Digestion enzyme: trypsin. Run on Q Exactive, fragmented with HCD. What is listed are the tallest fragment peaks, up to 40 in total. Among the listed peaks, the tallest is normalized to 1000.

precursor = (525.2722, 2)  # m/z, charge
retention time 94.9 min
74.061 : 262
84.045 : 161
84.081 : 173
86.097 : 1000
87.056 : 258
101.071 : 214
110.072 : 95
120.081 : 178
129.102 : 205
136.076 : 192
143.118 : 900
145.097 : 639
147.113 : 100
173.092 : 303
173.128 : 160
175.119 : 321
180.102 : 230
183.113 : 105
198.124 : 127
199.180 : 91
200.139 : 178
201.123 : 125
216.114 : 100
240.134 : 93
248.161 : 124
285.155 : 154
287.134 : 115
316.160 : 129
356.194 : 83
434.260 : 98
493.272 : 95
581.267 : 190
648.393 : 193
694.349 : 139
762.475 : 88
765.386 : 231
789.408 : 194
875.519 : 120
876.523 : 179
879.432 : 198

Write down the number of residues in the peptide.
8 amino acid residues.

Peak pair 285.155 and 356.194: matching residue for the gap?
The observed gap, 71.039, agrees with the residue mass of alanine (A), 71.037.

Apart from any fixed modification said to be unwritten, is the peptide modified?
Yes: carbamidomethylation on the N-terminus.

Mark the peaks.
y1 +R 175.119; y4 +NEY 581.267; y5 +L 694.349; y6 +A 765.386; y7 +N 879.432; b2 +[Carbamidomethyl]-LN 285.155; b3 +A 356.194; a1 143.118; imm E-H2O 84.045; imm L/I 86.097; imm N 87.056; imm Y 136.076

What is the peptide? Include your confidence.
1. [Carbamidomethyl]-LNALNEYR, 85%

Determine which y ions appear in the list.
y1, y4, y5, y6 and y7.